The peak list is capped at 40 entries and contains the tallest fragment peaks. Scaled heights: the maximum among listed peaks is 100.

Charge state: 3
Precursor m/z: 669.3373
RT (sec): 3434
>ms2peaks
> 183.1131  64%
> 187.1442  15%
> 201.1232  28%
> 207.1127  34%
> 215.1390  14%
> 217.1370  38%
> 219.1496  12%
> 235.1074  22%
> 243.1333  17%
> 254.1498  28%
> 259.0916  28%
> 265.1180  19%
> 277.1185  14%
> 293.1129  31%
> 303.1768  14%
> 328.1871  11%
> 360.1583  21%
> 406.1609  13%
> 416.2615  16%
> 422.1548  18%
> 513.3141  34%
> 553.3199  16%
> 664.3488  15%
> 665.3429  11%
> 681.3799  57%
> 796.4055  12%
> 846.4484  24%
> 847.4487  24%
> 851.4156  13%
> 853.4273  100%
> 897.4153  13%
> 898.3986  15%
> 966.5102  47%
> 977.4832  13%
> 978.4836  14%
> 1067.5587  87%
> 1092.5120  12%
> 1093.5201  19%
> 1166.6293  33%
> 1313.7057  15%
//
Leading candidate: VTAYEEFVTIGDQHLQR
Posterior probability: 99%
Elemental formula: C89H136N24O29; Monoisotopic mass: 2004.9905 Da; Share of listed intensity explained: 72%; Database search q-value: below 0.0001; Order not shown by the fragments: V1-T2, A3-E6, Q16-R17
Peak annotations: 303.1768 [y2]; 416.2615 [y3]; 553.3199 [y4]; 681.3799 [y5]; 796.4055 [y6]; 853.4273 [y7]; 966.5102 [y8]; 1067.5587 [y9]; 1166.6293 [y10]; 1313.7057 [y11]; 201.1232 [b2]; 664.3488 [y5-NH3]; 183.1131 [b2-H2O]; 254.1498 [b3-H2O]; 187.1442 [internal TI-CO]; 207.1127 [internal AY-CO]; 215.1390 [internal TI]; 235.1074 [internal AY]; 259.0916 [internal EE]; 265.1180 [internal YE-CO]; 277.1185 [internal EF]; 293.1129 [internal YE]; 406.1609 [internal EEF]; 422.1548 [internal YEE]

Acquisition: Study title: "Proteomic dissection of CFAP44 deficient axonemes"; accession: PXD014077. The origin of the sample is Leishmania mexicana MHOM/GT/2001/U1103. Promastigotes extracted with 1% octylglucoside, then 1M NaCl; flagellar skeletons purified by sucrose gradient centrifugation; FASP tryptic digestion; LC-MS/MS on Q Exactive; label-free quantitation (SINQ). Conditions of this sample: strain: MHOM/GT/2001/U1103 Cas9 T7; material: flagellar skeletons (axonemes) of promastigotes; genotype: parental (Cas9 T7); extract: detergent- and salt-insoluble flagellar skeleton fraction. Enzyme used for proteolysis: trypsin. Instrument: Q Exactive; fragmentation: HCD.